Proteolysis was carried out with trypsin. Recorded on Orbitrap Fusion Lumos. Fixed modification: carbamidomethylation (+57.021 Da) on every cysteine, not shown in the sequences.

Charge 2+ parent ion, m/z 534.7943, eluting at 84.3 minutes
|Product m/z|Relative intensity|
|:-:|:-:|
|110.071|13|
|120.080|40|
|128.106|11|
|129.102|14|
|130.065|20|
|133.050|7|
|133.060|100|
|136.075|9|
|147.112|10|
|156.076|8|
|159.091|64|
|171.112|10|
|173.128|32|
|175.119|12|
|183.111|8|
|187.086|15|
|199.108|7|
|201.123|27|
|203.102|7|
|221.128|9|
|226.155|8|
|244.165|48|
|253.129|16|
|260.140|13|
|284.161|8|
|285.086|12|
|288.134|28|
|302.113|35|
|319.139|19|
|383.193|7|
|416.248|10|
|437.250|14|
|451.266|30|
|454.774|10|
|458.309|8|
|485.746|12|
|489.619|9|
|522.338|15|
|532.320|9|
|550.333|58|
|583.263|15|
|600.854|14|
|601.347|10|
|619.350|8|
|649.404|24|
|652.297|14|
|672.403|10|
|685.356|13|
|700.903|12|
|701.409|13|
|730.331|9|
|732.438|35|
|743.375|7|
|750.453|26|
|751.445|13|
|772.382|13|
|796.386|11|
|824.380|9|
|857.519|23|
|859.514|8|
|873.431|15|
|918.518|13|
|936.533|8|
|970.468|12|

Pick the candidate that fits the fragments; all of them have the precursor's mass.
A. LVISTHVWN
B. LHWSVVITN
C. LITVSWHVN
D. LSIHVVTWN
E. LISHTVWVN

Choice D, LSIHVVTWN. A count of matched b and y ions gives 4 for A, 2 for B, 2 for C, 8 for D and 3 for E.

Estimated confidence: 99%
Peak annotations: 133.060 (y1 +N), 319.139 (y2 +W), 201.123 (b2 +LS), 451.266 (b4 +IH), 550.333 (b5 +V), 649.404 (b6 +V), 750.453 (b7 +T), 936.533 (b8 +W), 302.113 (y2-NH3), 183.111 (b2-H2O), 532.320 (b5-H2O), 732.438 (b7-H2O), 918.518 (b8-H2O), 173.128 (a2), 522.338 (a5), 260.140 (internal TW-CO), 288.134 (internal TW), 437.250 (internal SIHV), 110.071 (H immonium), 159.091 (W immonium)